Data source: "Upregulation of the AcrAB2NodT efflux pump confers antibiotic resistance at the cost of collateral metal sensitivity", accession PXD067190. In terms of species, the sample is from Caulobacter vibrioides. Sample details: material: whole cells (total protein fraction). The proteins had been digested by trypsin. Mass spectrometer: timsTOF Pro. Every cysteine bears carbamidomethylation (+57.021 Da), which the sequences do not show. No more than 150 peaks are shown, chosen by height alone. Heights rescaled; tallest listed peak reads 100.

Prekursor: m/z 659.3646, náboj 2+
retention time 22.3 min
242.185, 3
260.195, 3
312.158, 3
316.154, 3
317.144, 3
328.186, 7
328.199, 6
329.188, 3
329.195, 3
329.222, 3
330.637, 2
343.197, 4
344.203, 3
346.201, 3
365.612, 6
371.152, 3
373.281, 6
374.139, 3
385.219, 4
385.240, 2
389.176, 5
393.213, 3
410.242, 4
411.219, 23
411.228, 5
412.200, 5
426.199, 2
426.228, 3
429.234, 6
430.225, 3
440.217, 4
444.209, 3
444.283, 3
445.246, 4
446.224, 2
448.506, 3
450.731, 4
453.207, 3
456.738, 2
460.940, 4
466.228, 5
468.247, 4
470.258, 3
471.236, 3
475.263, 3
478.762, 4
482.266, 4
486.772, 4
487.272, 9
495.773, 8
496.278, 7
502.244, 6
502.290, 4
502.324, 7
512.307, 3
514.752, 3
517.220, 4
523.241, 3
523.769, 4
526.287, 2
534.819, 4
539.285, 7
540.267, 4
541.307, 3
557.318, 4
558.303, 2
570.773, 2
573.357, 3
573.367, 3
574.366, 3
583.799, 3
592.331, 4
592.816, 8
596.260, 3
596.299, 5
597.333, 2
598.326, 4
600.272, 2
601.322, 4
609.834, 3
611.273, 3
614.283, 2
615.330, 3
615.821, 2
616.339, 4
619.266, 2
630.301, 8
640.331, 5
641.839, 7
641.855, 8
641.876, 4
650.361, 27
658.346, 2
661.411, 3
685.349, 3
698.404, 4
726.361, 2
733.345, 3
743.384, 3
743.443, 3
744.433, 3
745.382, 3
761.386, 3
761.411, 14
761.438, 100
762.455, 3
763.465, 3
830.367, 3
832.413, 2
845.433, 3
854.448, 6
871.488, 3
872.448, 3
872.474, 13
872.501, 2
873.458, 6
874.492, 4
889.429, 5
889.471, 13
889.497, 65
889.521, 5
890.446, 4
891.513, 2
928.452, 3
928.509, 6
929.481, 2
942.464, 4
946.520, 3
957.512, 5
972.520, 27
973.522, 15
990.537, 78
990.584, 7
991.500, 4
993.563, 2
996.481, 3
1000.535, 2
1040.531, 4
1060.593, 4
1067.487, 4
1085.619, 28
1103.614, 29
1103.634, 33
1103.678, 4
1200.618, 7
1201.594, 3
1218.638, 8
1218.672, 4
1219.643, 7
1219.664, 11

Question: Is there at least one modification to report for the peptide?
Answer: The answer is no.

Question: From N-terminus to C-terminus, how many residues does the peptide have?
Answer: 12 residues in total.

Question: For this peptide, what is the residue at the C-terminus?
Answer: Lysine, written K.

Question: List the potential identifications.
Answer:
1. VDLTQTSAELLK: confident

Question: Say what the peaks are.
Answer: 242.185: y2-H2O, 260.195: y2, 317.144: int(QTS), 328.186: b3, 329.188: b3 isotope, 343.197: int(LTQ), 373.281: y3, 411.228: b4-H2O, 429.234: b4, 445.246: y8++, 486.772: y9-H2O++, 487.272: y9-NH3++, 495.773: y9++, 496.278: y9++ isotope, 502.324: y4, 539.285: b5-H2O, 540.267: b5-NH3, 573.357: y5, 601.322: y11-NH3++, 609.834: y11++, 640.331: b6-H2O, 650.361: p-H2O++, 745.382: b7, 761.438: y7, 871.488: y8-H2O, 872.474: y8-NH3, 889.497: y8, 972.520: y9-H2O, 973.522: y9-H2O isotope, 990.537: y9, 1040.531: b10-H2O, 1085.619: y10-H2O, 1103.634: y10, 1218.672: y11

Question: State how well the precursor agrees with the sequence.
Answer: Referenced to the computed m/z of 659.3666, the error is -3.1 ppm.

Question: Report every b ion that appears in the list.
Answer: b3, b4 and b7.